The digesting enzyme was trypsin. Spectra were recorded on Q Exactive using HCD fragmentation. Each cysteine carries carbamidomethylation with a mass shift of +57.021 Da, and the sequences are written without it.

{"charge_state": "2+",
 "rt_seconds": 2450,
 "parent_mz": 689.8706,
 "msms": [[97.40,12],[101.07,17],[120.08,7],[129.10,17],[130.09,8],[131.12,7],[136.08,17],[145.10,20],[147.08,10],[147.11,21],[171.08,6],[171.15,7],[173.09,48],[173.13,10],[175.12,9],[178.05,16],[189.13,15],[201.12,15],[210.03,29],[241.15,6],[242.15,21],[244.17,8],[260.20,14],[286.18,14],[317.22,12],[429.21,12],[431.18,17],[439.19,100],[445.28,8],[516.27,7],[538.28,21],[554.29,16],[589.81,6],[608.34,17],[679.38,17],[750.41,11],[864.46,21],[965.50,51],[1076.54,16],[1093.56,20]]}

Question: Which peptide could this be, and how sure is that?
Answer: TAIQTNAAYQGLK - 99%

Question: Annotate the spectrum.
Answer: 147.11 -> y1; 260.20 -> y2; 317.22 -> y3; 445.28 -> y4; 608.34 -> y5; 679.38 -> y6; 750.41 -> y7; 864.46 -> y8; 965.50 -> y9; 1093.56 -> y10; 173.09 -> b2; 286.18 -> b3; 129.10 -> y1-H2O; 130.09 -> y1-NH3; 1076.54 -> y10-NH3; 538.28 -> y10-H2O^2; 145.10 -> a2; 242.15 -> int IQ; 101.07 -> imm Q; 136.08 -> imm Y

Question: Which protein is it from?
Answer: Opine dehydrogenase domain-containing protein (PLOB_00047653, A0ABN8PTI7), residues 371 to 383; it is shared, with other genes numbering 1.